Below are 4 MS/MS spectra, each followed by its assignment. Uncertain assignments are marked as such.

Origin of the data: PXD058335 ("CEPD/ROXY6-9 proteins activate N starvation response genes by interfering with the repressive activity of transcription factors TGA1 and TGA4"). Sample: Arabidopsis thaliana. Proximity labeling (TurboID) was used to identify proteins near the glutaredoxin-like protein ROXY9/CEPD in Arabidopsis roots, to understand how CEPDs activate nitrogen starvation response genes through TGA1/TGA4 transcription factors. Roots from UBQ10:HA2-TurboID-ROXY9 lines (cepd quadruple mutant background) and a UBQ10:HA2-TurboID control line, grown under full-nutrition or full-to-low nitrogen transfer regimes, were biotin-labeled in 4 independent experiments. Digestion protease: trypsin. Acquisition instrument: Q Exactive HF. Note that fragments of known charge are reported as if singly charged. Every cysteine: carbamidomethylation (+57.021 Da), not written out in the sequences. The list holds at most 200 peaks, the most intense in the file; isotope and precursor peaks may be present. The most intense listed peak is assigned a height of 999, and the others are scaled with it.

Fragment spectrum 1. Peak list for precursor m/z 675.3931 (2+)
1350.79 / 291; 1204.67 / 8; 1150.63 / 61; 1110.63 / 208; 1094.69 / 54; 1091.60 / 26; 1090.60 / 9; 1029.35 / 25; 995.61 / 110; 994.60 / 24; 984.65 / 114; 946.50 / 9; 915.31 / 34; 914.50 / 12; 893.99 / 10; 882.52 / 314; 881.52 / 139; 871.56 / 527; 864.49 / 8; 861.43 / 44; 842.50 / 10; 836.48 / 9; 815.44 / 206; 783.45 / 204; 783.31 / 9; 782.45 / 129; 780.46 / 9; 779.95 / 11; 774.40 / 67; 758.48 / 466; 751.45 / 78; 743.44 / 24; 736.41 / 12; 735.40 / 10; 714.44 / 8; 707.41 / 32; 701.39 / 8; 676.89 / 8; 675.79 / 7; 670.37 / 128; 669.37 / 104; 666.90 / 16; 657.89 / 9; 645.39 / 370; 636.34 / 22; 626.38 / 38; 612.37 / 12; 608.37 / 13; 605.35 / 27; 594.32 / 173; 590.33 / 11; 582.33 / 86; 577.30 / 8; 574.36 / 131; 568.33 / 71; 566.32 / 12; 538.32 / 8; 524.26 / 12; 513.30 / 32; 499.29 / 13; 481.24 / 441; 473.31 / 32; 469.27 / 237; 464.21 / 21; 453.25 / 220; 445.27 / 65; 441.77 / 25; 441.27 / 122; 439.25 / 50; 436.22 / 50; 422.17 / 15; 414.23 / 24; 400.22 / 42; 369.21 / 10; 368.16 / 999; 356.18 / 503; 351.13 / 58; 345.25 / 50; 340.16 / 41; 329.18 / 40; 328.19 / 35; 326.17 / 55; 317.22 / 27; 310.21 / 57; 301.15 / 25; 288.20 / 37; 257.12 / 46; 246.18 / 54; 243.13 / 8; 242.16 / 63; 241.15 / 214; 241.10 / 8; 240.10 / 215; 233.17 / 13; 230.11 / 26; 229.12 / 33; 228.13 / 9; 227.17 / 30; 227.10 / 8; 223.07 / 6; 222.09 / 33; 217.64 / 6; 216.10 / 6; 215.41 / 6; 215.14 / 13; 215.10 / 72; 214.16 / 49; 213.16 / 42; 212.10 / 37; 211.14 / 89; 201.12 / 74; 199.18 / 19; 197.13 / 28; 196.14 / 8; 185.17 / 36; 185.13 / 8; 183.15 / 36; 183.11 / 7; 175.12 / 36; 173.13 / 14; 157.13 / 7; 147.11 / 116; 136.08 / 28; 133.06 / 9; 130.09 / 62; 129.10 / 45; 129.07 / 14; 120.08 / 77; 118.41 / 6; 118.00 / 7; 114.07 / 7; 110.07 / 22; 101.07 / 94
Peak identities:
y1 +K 147.11
y3 +GI 317.22
y4 +Q 445.27
y5 +H 582.33
y6 +S 669.37
y7 +L 782.45
y8 +V 881.52
y8++ 441.27
y9 +I 994.60
b2 +(fo)-IV 241.15
b3 +D 356.18
b4 +I 469.27
b5 +V 568.33
y1-H2O 129.10
y1-NH3 130.09
y8-NH3 864.49
a2 213.16
a3 328.19
imm. Q 101.07
imm. H 110.07
b2 M+1 242.16
Putative peptide: (fo)-IVDIVLSHQGIK, 0.85; or another sequence or form, 0.15

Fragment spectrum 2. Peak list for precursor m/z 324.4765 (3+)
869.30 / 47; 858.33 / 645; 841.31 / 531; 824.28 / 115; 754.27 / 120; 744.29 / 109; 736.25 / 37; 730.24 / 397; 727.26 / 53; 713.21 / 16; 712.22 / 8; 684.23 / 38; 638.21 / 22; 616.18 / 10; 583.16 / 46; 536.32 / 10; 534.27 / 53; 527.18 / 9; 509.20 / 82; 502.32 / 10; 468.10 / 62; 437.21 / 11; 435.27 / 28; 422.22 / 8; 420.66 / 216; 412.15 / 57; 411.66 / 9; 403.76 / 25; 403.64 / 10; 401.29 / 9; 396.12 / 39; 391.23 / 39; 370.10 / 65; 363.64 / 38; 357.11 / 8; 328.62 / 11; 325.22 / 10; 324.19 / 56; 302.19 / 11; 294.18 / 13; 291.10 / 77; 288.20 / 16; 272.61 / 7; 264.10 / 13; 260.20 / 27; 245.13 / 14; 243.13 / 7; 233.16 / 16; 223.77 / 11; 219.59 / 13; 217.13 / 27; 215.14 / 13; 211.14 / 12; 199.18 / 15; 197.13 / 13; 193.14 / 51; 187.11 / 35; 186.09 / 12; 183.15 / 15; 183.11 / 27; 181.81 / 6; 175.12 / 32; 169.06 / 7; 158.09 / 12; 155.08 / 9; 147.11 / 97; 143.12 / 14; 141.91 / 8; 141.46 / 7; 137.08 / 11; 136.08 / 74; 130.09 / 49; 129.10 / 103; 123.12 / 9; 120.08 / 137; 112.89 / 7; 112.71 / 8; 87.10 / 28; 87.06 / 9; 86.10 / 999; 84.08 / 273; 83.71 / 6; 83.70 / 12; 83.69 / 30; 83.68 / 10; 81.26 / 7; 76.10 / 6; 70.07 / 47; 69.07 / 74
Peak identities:
y1 +K 147.11
y2 +F 294.18
y3 +P 391.23
y4++ +D(ca) 272.61
y6 +AE 744.29
y7 +N 858.33
y1-H2O 129.10
y1-NH3 130.09
y4-NH3 527.18
y4-NH3++ 264.10
y5-NH3++ 328.62
y6-NH3 727.26
y6-H2O++ 363.64
y7-NH3 841.31
y7-H2O++ 420.66
int. NA-CO 158.09
int. NA 186.09
int. PF-CO 217.13
int. PF 245.13
int. NAED(ca) 468.10
imm. P 70.07
imm. K-NH3 84.08
imm. L/I 86.10
imm. N 87.06
imm. F 120.08
imm. L/I M+1 87.10
Putative peptide: INAEDPFK with a calcium ion in place of two protons (+37.947 Da) (unlocalised), 0.90

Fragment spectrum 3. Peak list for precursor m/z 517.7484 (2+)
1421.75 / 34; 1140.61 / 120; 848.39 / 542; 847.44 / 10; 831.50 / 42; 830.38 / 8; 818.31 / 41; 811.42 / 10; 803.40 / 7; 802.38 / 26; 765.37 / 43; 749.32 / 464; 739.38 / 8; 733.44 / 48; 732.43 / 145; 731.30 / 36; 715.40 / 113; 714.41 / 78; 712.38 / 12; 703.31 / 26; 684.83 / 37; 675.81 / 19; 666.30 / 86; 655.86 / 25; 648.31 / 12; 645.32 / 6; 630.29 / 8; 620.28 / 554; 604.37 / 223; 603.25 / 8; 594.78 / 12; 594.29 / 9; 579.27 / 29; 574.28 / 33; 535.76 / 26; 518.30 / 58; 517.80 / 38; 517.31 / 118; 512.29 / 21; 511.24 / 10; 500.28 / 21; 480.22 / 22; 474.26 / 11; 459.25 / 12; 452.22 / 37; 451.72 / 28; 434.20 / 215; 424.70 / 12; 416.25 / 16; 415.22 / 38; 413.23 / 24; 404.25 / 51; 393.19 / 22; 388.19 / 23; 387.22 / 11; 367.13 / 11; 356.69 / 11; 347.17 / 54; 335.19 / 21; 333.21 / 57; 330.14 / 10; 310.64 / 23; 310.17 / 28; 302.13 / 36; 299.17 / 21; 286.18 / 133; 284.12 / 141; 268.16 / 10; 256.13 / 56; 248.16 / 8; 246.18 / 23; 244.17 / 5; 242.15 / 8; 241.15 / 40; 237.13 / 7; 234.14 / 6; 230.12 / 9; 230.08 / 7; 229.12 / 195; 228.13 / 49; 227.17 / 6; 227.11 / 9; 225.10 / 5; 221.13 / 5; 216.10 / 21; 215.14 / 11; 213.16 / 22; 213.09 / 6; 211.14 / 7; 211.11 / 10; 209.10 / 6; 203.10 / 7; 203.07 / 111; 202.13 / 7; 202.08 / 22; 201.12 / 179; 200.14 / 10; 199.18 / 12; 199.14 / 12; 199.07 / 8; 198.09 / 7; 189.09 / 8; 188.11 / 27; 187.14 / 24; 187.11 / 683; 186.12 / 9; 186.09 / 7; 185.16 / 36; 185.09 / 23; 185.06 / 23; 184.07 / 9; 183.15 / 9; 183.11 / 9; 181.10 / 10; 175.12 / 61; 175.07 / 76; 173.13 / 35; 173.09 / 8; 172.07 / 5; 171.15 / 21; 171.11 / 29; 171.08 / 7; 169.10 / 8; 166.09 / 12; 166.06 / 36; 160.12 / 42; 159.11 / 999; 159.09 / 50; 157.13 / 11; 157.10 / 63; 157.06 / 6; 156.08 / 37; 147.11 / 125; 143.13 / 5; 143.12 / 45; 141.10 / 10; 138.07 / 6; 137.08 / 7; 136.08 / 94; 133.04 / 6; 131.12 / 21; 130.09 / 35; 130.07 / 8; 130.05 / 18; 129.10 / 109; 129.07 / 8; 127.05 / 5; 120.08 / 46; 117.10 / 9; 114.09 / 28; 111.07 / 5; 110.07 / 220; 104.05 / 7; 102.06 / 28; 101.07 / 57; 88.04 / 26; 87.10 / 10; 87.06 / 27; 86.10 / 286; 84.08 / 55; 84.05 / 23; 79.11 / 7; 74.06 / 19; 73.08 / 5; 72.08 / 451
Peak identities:
y1 +R 175.12
y3 +GS(fo) 347.17
y4 +S 434.20
y5 +W 620.28
y5++ 310.64
y6 +E 749.32
y7 +V 848.39
y7++ 424.70
b2 +SV 187.11
b3 +V 286.18
b4 +E 415.22
y3-NH3 330.14
y5-NH3 603.25
y5-NH3++ 302.13
y6-H2O 731.30
y7-H2O 830.38
b2-H2O 169.10
b3-H2O 268.16
a2 159.11
a4 387.22
int. VV-CO 171.15
int. VV 199.14
int. VE-CO 201.12
int. VE-H2O 211.11
int. VE 229.12
imm. V 72.08
imm. E-H2O 84.05
imm. E 102.06
imm. W 159.09
imm. V M+1 73.08
a2 M+1 160.12
b2 M+1 188.11
int. VE-CO M+1 202.13
int. VE M+1 230.12
Putative peptide: SVVEWSGS(fo)R, 0.85; or another sequence or form, 0.15

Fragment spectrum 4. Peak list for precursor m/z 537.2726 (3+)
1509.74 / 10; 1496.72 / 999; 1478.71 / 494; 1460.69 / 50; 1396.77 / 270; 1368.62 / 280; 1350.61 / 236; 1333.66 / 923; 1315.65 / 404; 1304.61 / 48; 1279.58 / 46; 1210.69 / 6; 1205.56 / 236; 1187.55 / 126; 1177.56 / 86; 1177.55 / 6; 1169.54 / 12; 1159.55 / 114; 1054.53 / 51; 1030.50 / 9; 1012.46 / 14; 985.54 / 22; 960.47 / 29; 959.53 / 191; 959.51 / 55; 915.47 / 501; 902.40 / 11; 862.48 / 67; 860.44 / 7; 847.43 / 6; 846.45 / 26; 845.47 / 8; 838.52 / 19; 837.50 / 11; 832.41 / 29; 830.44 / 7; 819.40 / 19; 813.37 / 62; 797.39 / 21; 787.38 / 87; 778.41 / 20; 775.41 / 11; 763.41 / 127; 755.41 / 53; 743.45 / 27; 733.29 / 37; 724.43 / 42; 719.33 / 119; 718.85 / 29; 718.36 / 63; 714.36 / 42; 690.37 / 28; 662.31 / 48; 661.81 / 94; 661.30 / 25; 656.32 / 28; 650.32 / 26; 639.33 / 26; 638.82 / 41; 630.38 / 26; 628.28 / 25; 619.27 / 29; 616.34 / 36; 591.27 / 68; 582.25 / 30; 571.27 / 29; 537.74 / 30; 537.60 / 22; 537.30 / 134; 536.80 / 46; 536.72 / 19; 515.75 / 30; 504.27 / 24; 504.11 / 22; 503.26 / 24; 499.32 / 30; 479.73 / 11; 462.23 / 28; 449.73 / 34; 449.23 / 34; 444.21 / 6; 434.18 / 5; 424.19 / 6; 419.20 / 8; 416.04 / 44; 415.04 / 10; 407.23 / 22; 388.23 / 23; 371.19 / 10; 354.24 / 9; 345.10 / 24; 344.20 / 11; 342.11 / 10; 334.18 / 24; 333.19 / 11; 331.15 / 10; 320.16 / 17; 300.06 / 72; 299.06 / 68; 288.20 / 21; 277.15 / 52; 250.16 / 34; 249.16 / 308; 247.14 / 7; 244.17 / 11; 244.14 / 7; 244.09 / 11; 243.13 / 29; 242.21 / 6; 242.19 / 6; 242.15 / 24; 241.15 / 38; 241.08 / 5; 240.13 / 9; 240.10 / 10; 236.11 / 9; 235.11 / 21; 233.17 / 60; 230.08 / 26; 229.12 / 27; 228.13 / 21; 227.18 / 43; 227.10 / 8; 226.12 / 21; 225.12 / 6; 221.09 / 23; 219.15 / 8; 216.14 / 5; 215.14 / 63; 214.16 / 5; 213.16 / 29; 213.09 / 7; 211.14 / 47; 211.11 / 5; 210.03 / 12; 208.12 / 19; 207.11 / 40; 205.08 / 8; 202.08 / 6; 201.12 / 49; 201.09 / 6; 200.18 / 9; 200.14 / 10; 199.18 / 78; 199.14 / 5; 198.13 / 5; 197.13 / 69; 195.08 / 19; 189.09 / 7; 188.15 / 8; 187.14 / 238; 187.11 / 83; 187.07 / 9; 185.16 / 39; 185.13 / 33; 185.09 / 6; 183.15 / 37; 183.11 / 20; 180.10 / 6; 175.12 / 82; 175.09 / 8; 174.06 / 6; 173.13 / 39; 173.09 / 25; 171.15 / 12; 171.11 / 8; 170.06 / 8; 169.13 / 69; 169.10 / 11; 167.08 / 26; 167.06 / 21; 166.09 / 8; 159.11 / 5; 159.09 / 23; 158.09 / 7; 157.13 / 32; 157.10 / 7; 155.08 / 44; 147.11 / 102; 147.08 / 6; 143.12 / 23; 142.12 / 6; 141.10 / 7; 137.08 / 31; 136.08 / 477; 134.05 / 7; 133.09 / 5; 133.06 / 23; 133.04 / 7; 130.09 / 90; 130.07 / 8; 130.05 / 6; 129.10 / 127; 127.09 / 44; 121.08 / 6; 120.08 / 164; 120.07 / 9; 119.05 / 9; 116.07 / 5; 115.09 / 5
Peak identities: no ion series assigned
Putative peptide: no peptide assigned